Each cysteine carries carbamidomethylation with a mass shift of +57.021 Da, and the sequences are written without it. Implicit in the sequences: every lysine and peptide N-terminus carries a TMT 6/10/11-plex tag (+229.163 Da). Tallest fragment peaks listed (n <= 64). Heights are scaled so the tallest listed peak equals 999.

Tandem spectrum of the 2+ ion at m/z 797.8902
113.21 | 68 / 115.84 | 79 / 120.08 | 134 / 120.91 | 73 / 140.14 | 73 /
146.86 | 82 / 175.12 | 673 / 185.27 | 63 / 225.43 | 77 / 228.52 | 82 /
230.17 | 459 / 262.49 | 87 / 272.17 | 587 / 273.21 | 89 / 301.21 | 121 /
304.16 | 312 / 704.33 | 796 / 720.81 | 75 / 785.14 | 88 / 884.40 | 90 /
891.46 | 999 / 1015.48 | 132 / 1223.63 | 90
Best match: ACQDPTIFEER, probability 0.80 / something unlisted, probability 0.20
Measured neutral mass: 1593.766 Da
Peak assignments:
175.12	y1
304.16	y2
891.46	y7
301.21	b1
704.33	b4
273.21	a1
120.08	imm. F
230.17	whole tag

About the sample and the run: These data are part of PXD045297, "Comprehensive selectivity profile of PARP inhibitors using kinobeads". Sampled organism(s): Homo sapiens. The proteins underwent trypsin digestion.